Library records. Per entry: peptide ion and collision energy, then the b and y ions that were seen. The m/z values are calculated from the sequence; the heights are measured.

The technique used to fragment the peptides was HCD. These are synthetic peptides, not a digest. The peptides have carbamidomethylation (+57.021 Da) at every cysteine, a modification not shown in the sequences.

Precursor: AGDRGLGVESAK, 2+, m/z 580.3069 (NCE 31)
129.066	3	b2
147.113	85	y1
218.150	53	y2
305.182	71	y3
400.194	13	b4
428.220	15	b9^2
434.225	21	y4
458.764	46	y9^2
471.736	11	b10^2
516.278	4	y10^2
570.299	17	b6
590.314	22	y6
627.321	32	b7
726.389	57	b8
760.420	17	y8
855.432	100	b9
916.521	6	y9
942.464	58	b10
1013.501	90	b11

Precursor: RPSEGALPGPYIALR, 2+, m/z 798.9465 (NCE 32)
175.119	100	y1
254.161	9	b2
288.203	5	y2
341.193	4	b3
359.240	5	y3
433.230	7	b9^2
470.236	25	b4
472.324	4	y4
481.756	7	b10^2
563.288	16	b11^2
598.294	15	b6
619.830	5	b12^2
655.349	9	b13^2
711.378	82	b7
720.896	5	y14^2
732.440	7	y6
789.462	7	y7
808.431	3	b8
865.453	37	b9
886.515	62	y8
999.599	12	y9
1125.569	27	b11
1127.657	31	y11
1256.700	9	y12
1309.690	15	b13
1343.732	12	y13
1422.774	22	b14
1440.785	46	y14

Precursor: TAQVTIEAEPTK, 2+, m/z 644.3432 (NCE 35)
147.113	24	y1
173.092	36	b2
248.160	9	y2
301.151	45	b3
345.213	100	y3
400.219	9	b4
474.256	11	y4
494.271	2	y9^2
545.293	24	y5
674.336	29	y6
787.420	17	y7
888.467	58	y8
987.536	25	y9
1115.594	7	y10

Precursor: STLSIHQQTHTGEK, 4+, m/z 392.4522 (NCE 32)
147.113	30	y1
167.092	1	y3^2
189.087	25	b2
276.155	6	y2
286.145	6	y5^2
302.171	2	b3
320.177	15	b6^2
333.177	21	y3
336.669	6	y6^2
355.841	21	y9^3
393.535	6	y10^3
422.546	14	y11^3
434.225	42	y4
464.728	5	y8^2
533.257	100	y9^2
571.283	16	y5
589.799	9	y10^2
633.315	35	y11^2
672.331	24	y6
800.390	18	y7
928.448	21	y8
1065.507	7	y9

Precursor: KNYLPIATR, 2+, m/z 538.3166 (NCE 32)
175.119	6	y1
243.145	8	b2
276.167	1	y2
279.174	3	y5^2
308.676	1	b5^2
335.716	1	y6^2
347.204	3	y3
365.218	1	b6^2
406.208	6	b3
460.288	2	y4
474.269	8	y8^2
519.293	9	b4
557.341	100	y5
616.345	1	b5
670.425	22	y6
729.429	1	b6
800.466	1	b7
833.488	34	y7
901.514	1	b8
947.531	44	y8